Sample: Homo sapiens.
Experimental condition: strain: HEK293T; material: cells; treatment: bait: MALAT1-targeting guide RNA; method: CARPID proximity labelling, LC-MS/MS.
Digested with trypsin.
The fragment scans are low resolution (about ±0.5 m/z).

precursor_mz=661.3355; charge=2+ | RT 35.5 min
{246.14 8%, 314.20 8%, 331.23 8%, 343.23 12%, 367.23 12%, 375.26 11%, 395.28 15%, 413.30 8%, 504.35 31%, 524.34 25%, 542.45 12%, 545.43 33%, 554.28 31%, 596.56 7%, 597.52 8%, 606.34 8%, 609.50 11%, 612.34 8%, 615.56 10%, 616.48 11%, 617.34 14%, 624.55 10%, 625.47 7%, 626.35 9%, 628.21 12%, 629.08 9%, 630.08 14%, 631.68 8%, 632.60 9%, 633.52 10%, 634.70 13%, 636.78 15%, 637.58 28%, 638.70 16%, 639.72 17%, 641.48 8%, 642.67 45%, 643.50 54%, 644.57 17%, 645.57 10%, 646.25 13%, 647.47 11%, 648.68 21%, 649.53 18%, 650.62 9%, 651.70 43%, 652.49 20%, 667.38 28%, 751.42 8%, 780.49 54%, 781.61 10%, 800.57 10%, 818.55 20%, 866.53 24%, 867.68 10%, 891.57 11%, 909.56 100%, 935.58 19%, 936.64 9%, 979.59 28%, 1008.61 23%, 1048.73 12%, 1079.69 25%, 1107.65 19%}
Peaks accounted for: y2 (246.14), b3 (314.20), y3 (375.26), b4-H2O (395.28), b4 (413.30), y4 (504.35), b5-H2O (524.34), b5 (542.45), y5 (667.38), y6 (780.49), y6 isotope (781.61), b7-H2O (800.57), b7 (818.55), y7 (909.56), y8 (1008.61), y9 (1079.69)
Match: ELAVQ[+0.9840]IYEEAR (confidence 0.99)
Chemical formula: C58H92N14O21
Mass error: +0.2 ppm
Intensity explained: 34%
Bond coverage: 8 of 10
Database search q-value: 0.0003